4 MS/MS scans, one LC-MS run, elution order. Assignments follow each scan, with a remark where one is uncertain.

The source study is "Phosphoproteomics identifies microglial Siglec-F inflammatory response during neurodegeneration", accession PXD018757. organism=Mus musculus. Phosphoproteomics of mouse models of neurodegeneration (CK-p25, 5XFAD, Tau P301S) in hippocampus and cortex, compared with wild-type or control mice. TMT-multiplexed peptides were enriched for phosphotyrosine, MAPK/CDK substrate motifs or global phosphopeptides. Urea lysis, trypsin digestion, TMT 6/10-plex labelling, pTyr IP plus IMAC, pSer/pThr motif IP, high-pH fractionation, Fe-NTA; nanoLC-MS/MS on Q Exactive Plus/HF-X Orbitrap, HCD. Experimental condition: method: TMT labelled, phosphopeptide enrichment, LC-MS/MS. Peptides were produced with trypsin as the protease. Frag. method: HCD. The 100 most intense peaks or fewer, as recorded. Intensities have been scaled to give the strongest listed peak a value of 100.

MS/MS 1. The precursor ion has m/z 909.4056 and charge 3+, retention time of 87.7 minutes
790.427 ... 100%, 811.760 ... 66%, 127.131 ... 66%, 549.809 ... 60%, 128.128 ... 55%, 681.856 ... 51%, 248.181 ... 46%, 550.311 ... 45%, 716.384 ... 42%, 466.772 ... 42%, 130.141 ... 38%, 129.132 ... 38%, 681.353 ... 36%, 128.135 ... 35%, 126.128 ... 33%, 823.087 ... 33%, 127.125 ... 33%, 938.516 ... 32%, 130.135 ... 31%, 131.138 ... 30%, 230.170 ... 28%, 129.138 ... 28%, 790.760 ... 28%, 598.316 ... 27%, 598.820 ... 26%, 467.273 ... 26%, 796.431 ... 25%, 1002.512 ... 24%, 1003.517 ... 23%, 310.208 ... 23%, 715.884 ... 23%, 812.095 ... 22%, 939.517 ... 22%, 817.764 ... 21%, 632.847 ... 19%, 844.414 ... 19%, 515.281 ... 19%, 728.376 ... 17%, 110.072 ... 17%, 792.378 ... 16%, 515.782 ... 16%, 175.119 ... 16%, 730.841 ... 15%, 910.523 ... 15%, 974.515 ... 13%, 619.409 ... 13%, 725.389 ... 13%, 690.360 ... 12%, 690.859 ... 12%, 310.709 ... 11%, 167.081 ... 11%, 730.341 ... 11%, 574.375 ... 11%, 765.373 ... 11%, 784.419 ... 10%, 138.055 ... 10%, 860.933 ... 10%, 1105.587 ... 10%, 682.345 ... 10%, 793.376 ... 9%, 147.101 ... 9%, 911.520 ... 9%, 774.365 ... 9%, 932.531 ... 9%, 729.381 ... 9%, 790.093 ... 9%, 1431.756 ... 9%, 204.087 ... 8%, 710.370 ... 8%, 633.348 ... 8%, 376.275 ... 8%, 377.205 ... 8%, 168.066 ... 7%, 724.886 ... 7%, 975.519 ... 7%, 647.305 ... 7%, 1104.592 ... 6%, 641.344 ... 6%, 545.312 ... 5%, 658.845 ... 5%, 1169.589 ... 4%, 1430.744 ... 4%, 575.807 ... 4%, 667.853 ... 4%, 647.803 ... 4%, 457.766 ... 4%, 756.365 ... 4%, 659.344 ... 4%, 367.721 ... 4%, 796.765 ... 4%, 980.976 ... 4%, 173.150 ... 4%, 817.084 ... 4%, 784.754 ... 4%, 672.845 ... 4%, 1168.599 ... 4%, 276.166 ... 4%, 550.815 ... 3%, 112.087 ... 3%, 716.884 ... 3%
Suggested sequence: (tmt)-M(ox)GPSSSPIPS(ph)PS(ph)PS(ph)PTDSK(tmt)R
Match probability: 95%
Formula: C100[13C]8H181N26[15N]2O45P3S | Protein match: Protein kinase C gamma type (Prkcg, P63318) | Precursor neutral mass: 2725.195 Da
Fragment assignments:
m/z 112.087: imm. R-NH3
m/z 126.128: tag reporter
m/z 127.125: tag reporter
m/z 127.131: tag reporter
m/z 128.128: tag reporter
m/z 128.135: tag reporter
m/z 129.132: tag reporter
m/z 129.138: tag reporter
m/z 130.135: tag reporter
m/z 130.141: tag reporter
m/z 131.138: tag reporter
m/z 175.119: y1
m/z 230.170: cleaved tag
m/z 310.208: y3^2+
m/z 310.709: y3^2+ iso1
m/z 367.721: y4^2+
m/z 377.205: b1
m/z 457.766: y6-H2O^2+
m/z 466.772: y6^2+
m/z 467.273: y6^2+ iso1
m/z 549.809: y8-H3PO4^2+
m/z 550.311: y8-H3PO4^2+ iso1
m/z 550.815: y8-H3PO4^2+ iso2
m/z 619.409: y3
m/z 641.344: b5-CH4SO
m/z 728.376: b6-CH4SO
m/z 729.381: b6-CH4SO iso1
m/z 774.365: b6-H2O
m/z 792.378: b6
m/z 793.376: b6 iso1
m/z 932.531: y6
m/z 938.516: b8-CH4SO
m/z 939.517: b8-CH4SO iso1
m/z 974.515: a8
m/z 975.519: a8 iso1
m/z 1002.512: b8
m/z 1003.517: b8 iso1

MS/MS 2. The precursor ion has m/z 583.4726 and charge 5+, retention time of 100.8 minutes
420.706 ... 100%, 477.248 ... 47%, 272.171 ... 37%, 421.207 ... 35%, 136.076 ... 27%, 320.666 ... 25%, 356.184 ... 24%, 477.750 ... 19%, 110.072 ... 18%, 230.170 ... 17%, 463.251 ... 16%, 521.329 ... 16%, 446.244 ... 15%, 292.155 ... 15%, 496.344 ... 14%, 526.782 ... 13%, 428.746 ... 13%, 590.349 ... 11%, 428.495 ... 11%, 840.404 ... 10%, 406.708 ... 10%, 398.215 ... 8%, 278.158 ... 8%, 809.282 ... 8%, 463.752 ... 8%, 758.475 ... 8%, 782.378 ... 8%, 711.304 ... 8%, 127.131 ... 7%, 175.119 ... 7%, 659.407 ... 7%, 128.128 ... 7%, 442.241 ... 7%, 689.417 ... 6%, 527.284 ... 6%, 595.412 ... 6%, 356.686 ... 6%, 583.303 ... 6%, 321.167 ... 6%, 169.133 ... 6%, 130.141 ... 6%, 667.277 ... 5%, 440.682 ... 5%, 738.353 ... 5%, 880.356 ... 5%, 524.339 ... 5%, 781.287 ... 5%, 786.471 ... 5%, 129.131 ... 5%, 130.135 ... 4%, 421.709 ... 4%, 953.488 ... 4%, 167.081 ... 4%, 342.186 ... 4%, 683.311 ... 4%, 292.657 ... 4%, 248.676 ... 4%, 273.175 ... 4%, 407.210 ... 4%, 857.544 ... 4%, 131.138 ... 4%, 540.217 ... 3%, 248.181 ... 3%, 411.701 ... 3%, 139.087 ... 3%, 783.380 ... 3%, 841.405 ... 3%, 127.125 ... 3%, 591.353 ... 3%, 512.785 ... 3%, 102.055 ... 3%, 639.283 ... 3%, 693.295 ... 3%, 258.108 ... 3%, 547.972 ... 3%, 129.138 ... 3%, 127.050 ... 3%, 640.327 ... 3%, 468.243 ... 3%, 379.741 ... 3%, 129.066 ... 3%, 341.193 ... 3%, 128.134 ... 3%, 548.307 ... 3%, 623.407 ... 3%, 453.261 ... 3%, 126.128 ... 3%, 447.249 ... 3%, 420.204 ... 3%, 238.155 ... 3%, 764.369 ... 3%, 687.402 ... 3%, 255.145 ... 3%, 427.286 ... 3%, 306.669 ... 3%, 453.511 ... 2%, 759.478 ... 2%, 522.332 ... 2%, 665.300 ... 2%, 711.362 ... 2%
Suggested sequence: (tmt)-TDHGAEIVYK(tmt)S(ph)PVVS(ph)GDTS(ph)PR
Match probability: 95%
Formula: C111[13C]8H194N29[15N]2O47P3 | Protein match: Microtubule-associated protein tau (Mapt, P10637) | Precursor neutral mass: 2912.327 Da
Fragment assignments:
m/z 102.055: imm. E
m/z 110.072: imm. H
m/z 126.128: tag reporter
m/z 127.125: tag reporter
m/z 127.131: tag reporter
m/z 128.128: tag reporter
m/z 128.134: tag reporter
m/z 129.066: int(GA)
m/z 129.131: tag reporter
m/z 129.138: tag reporter
m/z 130.135: tag reporter
m/z 130.141: tag reporter
m/z 131.138: tag reporter
m/z 136.076: imm. Y
m/z 175.119: y1
m/z 230.170: cleaved tag
m/z 255.145: y2-NH3
m/z 258.108: int(GAE)
m/z 272.171: y2
m/z 273.175: y2 iso1
m/z 292.155: b3^2+
m/z 292.657: b3^2+ iso1
m/z 320.666: b4^2+
m/z 321.167: b4^2+ iso1
m/z 341.193: y3-H3PO4
m/z 356.184: b5^2+
m/z 356.686: b5^2+ iso1
m/z 411.701: b6-H2O^2+
m/z 420.706: b6^2+
m/z 421.207: b6^2+ iso1
m/z 421.709: b6^2+ iso2
m/z 440.682: y8-H3PO4^2+
m/z 442.241: y4-H3PO4
m/z 446.244: b2
m/z 447.249: b2 iso1
m/z 468.243: b7-H2O^2+
m/z 477.248: b7^2+
m/z 477.750: b7^2+ iso1
m/z 521.329: int(YK(tmt))
m/z 522.332: int(YK(tmt)) iso1
m/z 526.782: b8^2+
m/z 527.284: b8^2+ iso1
m/z 540.217: y4
m/z 640.327: b4
m/z 711.362: b5
m/z 781.287: y7-H3PO4
m/z 840.404: b6
m/z 841.405: b6 iso1
m/z 880.356: y8-H3PO4
m/z 953.488: b7

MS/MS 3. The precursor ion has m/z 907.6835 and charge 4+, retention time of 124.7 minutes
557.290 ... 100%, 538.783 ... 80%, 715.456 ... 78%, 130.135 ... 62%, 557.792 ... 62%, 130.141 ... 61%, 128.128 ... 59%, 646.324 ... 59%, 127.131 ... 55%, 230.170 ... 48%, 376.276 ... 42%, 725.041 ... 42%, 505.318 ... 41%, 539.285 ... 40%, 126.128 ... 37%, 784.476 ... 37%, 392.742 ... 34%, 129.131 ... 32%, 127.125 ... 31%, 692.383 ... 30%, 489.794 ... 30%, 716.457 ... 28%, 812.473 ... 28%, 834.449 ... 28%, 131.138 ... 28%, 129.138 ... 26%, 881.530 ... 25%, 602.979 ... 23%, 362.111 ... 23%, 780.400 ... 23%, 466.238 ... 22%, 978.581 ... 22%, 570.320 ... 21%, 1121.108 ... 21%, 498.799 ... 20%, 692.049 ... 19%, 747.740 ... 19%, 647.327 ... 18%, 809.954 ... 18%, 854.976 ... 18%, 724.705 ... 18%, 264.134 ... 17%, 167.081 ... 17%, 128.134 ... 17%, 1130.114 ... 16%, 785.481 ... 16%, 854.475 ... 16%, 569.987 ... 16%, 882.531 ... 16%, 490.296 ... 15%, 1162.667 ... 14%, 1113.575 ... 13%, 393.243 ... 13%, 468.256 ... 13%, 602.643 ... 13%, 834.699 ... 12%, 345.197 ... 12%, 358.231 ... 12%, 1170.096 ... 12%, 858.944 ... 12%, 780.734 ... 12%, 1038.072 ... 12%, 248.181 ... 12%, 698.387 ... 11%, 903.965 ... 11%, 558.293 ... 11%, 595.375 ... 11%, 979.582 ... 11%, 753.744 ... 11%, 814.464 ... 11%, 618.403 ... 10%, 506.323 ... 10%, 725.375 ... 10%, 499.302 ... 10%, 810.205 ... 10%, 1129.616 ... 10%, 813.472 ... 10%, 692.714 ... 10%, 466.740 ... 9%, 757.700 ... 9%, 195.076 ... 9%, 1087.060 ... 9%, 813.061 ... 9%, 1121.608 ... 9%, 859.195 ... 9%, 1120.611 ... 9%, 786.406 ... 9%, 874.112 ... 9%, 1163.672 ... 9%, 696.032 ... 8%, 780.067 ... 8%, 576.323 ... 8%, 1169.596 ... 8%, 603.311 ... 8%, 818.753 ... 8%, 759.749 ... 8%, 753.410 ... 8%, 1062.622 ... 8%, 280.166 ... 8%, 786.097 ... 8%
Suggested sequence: (tmt)-DVSDERLS(ph)PAK(tmt)S(ph)PSLS(ph)PSPPS(ph)PIEK(tmt)
Match probability: 70%
Lower-ranked matches: (tmt)-DVSDERLS(ph)PAK(tmt)S(ph)PS(ph)LSPSPPS(ph)PIEK(tmt), probability 15%; another sequence or form, probability 15%
Too few site-determining ions to place the modification firmly.
Protein match: Microtubule-associated protein 1B (Map1b, P14873) | Precursor neutral mass: 3626.705 Da
Fragment assignments (best match):
m/z 126.128: tag reporter
m/z 127.125: tag reporter
m/z 127.131: tag reporter
m/z 128.128: tag reporter
m/z 128.134: tag reporter
m/z 129.131: tag reporter
m/z 129.138: tag reporter
m/z 130.135: tag reporter
m/z 130.141: tag reporter
m/z 131.138: tag reporter
m/z 230.170: cleaved tag
m/z 345.197: b1
m/z 358.231: y4^2+
m/z 362.111: int(PPS(ph))
m/z 376.276: y1
m/z 392.742: y5-H3PO4^2+
m/z 393.243: y5-H3PO4^2+ iso1
m/z 466.238: b6^2+
m/z 466.740: b6^2+ iso1
m/z 489.794: y7-H3PO4^2+
m/z 490.296: y7-H3PO4^2+ iso1
m/z 505.318: y2
m/z 506.323: y2 iso1
m/z 538.783: y7^2+
m/z 539.285: y7^2+ iso1
m/z 557.290: b8-H3PO4^2+
m/z 557.792: b8-H3PO4^2+ iso1
m/z 558.293: b8-H3PO4^2+ iso2
m/z 618.403: y3
m/z 646.324: b4
m/z 647.327: b4 iso1
m/z 715.456: y4
m/z 716.457: y4 iso1
m/z 784.476: y5-H3PO4
m/z 785.481: y5-H3PO4 iso1
m/z 881.530: y6-H3PO4
m/z 882.531: y6-H3PO4 iso1
m/z 978.581: y7-H3PO4
m/z 979.582: y7-H3PO4 iso1
m/z 1113.575: b8-H3PO4
m/z 1162.667: y9-H3PO4
m/z 1163.672: y9-H3PO4 iso1

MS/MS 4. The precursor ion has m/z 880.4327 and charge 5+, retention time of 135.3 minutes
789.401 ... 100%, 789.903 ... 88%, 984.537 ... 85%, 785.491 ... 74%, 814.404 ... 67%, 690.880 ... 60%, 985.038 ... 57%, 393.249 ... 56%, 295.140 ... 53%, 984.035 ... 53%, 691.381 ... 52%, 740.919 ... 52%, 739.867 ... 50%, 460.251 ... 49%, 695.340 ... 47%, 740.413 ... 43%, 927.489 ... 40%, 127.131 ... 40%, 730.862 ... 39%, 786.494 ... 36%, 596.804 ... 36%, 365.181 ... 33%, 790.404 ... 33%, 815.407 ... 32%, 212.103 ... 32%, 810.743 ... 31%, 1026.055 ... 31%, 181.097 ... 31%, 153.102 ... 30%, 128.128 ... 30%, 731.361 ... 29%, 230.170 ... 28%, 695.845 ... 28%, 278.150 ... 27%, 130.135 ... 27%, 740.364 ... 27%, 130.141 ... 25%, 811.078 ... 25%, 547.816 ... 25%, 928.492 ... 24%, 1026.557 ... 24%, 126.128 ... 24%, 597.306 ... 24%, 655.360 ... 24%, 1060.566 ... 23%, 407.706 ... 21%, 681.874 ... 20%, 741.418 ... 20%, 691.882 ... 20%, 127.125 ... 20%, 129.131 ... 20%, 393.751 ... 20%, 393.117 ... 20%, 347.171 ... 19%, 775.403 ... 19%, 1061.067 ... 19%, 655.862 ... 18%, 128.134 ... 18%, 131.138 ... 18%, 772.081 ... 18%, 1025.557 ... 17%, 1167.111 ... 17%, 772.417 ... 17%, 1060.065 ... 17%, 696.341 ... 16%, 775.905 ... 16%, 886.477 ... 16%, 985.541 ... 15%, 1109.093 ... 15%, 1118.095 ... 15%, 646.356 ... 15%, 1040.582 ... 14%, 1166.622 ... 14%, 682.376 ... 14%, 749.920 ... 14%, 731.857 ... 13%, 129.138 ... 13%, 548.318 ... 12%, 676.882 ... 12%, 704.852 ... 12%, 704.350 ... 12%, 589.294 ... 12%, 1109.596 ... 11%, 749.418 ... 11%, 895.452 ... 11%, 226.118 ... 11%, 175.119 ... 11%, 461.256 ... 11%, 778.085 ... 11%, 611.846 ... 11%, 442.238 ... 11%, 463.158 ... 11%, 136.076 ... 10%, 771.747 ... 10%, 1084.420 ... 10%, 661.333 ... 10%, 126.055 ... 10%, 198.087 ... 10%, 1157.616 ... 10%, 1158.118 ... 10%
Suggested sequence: (tmt)-EK(tmt)S(ph)PPDQSAVPNT(ph)PPST(ph)PVK(tmt)LEEDLPQEPTSR
Match probability: 65%
Lower-ranked matches: (tmt)-EK(tmt)S(ph)PPDQSAVPNTPPS(ph)T(ph)PVK(tmt)LEEDLPQEPTSR, probability 30%
Too few site-determining ions to place the modification firmly.
Protein match: Alpha-adducin (Add1, Q9QYC0) | Precursor neutral mass: 4397.127 Da
Fragment assignments (best match):
m/z 126.128: tag reporter
m/z 127.125: tag reporter
m/z 127.131: tag reporter
m/z 128.128: tag reporter
m/z 128.134: tag reporter
m/z 129.131: tag reporter
m/z 129.138: tag reporter
m/z 130.135: tag reporter
m/z 130.141: tag reporter
m/z 131.138: tag reporter
m/z 175.119: y1
m/z 212.103: int(PN)
m/z 226.118: int(PQ)
m/z 230.170: cleaved tag
m/z 393.117: int(PNT(ph))
m/z 393.249: b3-H3PO4^2+
m/z 393.751: b3-H3PO4^2+ iso1
m/z 407.706: y7^2+
m/z 442.238: b3^2+
m/z 460.251: y4
m/z 461.256: y4 iso1
m/z 463.158: int(T(ph)PPS)
m/z 547.816: b6-H3PO4^2+
m/z 548.318: b6-H3PO4^2+ iso1
m/z 589.294: y5
m/z 596.804: b6^2+
m/z 597.306: b6^2+ iso1
m/z 611.846: b7-H3PO4^2+
m/z 655.360: b8-H3PO4^2+
m/z 655.862: b8-H3PO4^2+ iso1
m/z 690.880: b9-H3PO4^2+
m/z 691.381: b9-H3PO4^2+ iso1
m/z 691.882: b9-H3PO4^2+ iso2
m/z 695.340: b8-H2O^2+
m/z 695.845: b8-H2O^2+ iso1
m/z 696.341: b8-H2O^2+ iso2
m/z 704.350: b8^2+
m/z 704.852: b8^2+ iso1
m/z 730.862: b9-H2O^2+
m/z 731.361: b9-H2O^2+ iso1
m/z 731.857: b9-H2O^2+ iso2
m/z 739.867: b9^2+
m/z 740.364: b9^2+ iso1
m/z 740.413: b10-H3PO4^2+
m/z 740.919: b10-H3PO4^2+ iso1
m/z 741.418: b10-H3PO4^2+ iso2
m/z 785.491: b3-H3PO4
m/z 786.494: b3-H3PO4 iso1
m/z 789.401: b10^2+
m/z 789.903: b10^2+ iso1
m/z 790.404: b10^2+ iso2
m/z 814.404: y7
m/z 815.407: y7 iso1
m/z 927.489: y8
m/z 928.492: y8 iso1
m/z 984.035: y15^2+
m/z 984.537: y15^2+ iso1
m/z 985.038: y15^2+ iso2
m/z 985.541: y15^2+ iso3
m/z 1025.557: y16-H3PO4^2+
m/z 1026.055: y16-H3PO4^2+ iso1
m/z 1026.557: y16-H3PO4^2+ iso2